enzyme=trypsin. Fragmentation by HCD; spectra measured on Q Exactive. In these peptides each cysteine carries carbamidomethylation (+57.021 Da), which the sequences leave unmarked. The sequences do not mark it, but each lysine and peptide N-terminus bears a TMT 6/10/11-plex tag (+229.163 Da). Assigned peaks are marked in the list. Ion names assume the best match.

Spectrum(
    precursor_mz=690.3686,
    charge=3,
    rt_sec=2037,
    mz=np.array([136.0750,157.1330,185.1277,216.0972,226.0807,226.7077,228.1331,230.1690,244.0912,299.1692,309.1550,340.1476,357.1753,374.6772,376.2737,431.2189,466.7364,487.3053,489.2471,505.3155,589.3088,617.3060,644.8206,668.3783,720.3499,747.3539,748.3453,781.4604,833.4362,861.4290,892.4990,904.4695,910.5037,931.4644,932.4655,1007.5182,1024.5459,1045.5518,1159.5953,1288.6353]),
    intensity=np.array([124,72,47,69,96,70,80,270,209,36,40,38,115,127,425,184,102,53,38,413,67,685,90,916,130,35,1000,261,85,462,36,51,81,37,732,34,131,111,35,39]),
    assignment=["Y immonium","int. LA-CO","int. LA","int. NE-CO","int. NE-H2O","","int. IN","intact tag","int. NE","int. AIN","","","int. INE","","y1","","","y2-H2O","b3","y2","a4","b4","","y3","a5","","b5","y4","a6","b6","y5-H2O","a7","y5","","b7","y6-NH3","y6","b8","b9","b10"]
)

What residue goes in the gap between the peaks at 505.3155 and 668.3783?
The interval measures 163.0628 and matches tyrosine (Y), residue mass 163.0633.

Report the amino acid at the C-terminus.
The residue is lysine (K).

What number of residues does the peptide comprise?
Peptide length = 14 residues.

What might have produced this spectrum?
SN[Deamidated]GQMLAINEIYEK, 95%

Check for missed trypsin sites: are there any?
The peptide contains none.

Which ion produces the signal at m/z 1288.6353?
It is b10 at m/z 1288.6353: the first 10 residues (SNGQMLAINE), charge 1+.

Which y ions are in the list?
y1, y2, y3, y4, y5 and y6.